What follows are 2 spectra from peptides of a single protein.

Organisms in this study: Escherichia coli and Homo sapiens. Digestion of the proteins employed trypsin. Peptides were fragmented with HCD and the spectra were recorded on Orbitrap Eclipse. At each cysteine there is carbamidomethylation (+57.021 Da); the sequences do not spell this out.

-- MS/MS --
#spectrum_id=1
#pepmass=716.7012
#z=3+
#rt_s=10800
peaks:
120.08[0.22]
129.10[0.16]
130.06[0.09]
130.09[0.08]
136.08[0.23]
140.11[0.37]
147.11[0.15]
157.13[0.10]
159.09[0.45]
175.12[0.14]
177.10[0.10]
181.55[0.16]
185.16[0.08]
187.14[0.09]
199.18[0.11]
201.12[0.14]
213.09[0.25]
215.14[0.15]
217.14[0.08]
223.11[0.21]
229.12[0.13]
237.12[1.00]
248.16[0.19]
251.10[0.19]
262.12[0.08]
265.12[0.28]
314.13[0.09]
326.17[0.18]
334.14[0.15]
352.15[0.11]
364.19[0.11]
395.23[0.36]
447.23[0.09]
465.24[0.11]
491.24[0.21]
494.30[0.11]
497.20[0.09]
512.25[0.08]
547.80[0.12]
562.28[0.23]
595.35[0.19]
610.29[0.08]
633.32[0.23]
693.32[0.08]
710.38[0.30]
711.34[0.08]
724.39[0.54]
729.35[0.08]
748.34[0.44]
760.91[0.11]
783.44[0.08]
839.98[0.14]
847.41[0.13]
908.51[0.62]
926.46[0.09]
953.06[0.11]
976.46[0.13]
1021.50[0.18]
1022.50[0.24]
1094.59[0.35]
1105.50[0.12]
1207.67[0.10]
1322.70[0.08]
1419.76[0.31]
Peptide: TYSYLTPDLWK[Propionyl]ETVFTK [0.90]
Ions assigned: {"immonium F": 120.08, "y1-H2O": 129.10, "y1-NH3": 130.09, "immonium Y": 136.08, "y1": 147.11, "immonium W": 159.09, "int LT-CO": 187.14, "int TV": 201.12, "int PD": 213.09, "int LT": 215.14, "int YS-CO": 223.11, "int DL": 229.12, "a2": 237.12, "y2": 248.16, "int YS": 251.10, "b2": 265.12, "int TPD": 314.13, "int PDL": 326.17, "b3-H2O": 334.14, "b3": 352.15, "int SYL": 364.19, "y3": 395.23, "int SYLT": 465.24, "y4": 494.30, "b4-H2O": 497.20, "int PDLW": 512.25, "y8++": 547.80, "y5": 595.35, "b5-H2O": 610.29, "y11++": 710.38, "b6-H2O": 711.34, "y6": 724.39, "b6": 729.35, "y12++": 760.91, "y7": 908.51, "y8": 1094.59, "y9": 1207.67, "y10": 1322.70, "y11": 1419.76}

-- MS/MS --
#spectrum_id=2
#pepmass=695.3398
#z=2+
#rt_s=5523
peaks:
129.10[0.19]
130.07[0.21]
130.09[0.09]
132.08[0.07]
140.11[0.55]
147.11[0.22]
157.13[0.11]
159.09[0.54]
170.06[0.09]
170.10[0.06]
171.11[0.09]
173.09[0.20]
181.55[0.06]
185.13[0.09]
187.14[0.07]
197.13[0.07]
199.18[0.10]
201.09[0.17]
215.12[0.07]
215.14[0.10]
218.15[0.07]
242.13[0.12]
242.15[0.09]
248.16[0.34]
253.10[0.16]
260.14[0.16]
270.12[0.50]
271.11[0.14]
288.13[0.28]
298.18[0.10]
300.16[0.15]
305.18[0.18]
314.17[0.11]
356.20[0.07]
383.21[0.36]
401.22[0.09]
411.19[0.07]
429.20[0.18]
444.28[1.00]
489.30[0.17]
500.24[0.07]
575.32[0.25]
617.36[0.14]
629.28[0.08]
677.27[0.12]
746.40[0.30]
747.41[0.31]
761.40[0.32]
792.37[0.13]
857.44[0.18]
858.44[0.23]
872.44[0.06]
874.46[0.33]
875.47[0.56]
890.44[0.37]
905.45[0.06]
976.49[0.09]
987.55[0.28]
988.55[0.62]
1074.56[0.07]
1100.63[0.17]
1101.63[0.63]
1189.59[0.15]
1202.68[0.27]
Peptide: AEDK[Propionyl]EWMPVTK [0.90]
Ions assigned: {"y1-H2O": 129.10, "y1-NH3": 130.09, "y1": 147.11, "immonium W": 159.09, "a2": 173.09, "b2": 201.09, "y2": 248.16, "int PVT": 298.18, "int EDK[Propionyl]-H2O": 411.19, "int EDK[Propionyl]": 429.20, "y4": 444.28, "b4": 500.24, "y5": 575.32, "b5": 629.28, "y6": 761.40, "y7-H2O": 872.44, "y7": 890.44, "y8": 1074.56, "y9": 1189.59}

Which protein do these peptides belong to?
Small ribosomal subunit protein uS5 (RPS2, P15880, Homo sapiens).

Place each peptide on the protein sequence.
AEDKEWMPVTK (55-65), TYSYLTPDLWKETVFTK (247-263).

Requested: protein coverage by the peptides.
28 of the 293 residues, or 10%.